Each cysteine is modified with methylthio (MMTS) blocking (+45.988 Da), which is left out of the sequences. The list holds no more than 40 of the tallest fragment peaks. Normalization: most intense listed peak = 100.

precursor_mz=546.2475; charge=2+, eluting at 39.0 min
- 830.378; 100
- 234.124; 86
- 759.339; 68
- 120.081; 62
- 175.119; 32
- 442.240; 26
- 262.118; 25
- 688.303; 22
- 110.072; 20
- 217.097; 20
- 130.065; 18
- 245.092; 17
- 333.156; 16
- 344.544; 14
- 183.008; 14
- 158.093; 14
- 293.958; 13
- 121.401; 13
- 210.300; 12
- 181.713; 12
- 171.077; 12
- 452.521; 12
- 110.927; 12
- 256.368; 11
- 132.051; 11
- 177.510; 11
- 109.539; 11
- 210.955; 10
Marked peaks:
110.072 → imm H
120.081 → imm F
158.093 → y1-NH3
175.119 → y1
234.124 → a2
245.092 → b2-NH3
262.118 → b2
333.156 → b3
688.303 → y5
759.339 → y6
830.378 → y7
Shortlist:
#1 NFAACNHLR [confident, 99%]
Mods: only the fixed ones | Share of listed intensity explained: 66% | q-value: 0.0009 | Stretches of unproven order: N1-F2, C5-L8

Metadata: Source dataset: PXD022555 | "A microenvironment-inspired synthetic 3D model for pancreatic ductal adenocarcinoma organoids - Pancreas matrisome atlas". Sample organism: Mus musculus. Conditions of this sample: strain: C57BL/6; material: pancreas; health: normal; extract: extracellular matrix proteins. The proteins underwent trypsin digestion. Acquisition instrument: Q Exactive HF-X.